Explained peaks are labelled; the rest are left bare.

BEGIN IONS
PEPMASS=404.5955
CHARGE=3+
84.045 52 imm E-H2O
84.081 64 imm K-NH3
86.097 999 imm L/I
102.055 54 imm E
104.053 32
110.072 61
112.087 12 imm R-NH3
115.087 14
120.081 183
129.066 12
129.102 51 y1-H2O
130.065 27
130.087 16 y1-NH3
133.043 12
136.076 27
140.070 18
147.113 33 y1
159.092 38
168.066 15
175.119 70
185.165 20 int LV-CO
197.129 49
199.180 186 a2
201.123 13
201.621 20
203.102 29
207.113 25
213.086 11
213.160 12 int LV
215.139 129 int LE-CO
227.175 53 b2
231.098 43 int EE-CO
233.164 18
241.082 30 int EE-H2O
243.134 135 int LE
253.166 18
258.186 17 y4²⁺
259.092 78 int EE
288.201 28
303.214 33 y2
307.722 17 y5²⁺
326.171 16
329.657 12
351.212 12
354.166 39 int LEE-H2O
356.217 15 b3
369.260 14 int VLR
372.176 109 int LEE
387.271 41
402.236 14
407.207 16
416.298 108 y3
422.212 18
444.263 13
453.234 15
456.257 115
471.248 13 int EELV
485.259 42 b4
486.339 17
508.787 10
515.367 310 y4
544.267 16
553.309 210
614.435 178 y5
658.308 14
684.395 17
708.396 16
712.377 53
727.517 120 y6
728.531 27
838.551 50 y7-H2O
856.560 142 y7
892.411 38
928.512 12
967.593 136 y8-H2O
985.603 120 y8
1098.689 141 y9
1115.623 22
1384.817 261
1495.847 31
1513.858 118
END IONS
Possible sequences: {"ILEELVVLRK": "very strong"}
Molecular formula: C56H102N14O15 | Calculated monoisotopic mass: 1210.7649 Da | Mass error: -0.2 ppm | Bond coverage: 9 of 9 | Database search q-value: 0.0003 | Source protein: Peptidase M3A/M3B catalytic domain-containing protein (NEMVEDRAFT_v1g178888, A7RJZ8) | Organism: Nematostella vectensis | Observed mass: 1210.765 Da

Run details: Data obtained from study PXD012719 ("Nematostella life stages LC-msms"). Organism of origin: Nematostella vectensis. enzyme=trypsin. What were the spectra measured on? Q Exactive. Note that fragments of known charge are reported as if singly charged.